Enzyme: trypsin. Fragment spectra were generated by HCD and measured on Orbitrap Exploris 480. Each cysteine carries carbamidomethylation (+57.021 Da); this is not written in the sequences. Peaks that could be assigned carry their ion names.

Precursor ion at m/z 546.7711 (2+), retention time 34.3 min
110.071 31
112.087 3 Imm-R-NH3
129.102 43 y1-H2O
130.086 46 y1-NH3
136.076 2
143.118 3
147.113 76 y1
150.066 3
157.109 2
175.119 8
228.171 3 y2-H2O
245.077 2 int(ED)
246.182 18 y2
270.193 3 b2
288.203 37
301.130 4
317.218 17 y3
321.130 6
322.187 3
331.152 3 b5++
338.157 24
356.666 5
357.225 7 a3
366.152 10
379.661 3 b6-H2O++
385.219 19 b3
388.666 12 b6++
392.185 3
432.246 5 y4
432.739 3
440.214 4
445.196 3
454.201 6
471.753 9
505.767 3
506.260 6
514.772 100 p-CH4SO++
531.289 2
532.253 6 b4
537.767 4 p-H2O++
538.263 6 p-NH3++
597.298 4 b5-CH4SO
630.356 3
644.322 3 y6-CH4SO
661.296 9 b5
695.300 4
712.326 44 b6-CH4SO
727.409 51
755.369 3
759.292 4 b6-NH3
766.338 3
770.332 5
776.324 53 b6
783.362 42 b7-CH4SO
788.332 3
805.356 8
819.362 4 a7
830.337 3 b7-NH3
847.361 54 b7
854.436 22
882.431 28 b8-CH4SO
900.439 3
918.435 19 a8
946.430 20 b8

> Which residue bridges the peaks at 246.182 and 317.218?
The match is alanine (A): gap 71.036, residue mass 71.037.

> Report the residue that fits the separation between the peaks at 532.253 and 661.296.
The difference is 129.043, which corresponds to glutamate (E), residue mass 129.043.

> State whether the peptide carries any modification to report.
Yes. Reportable: oxidation on M4.

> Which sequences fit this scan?
RLDM[+15.9949]EDAVK, 0.99
Likely co-fragmented peptide: GGNHPVQDLR/2 at m/z 546.78, with 175.119 (y1), 288.203 (y2), 366.152 (b4), 531.289 (y4), 630.356 (y5), 727.409 (y6), 805.356 (b8)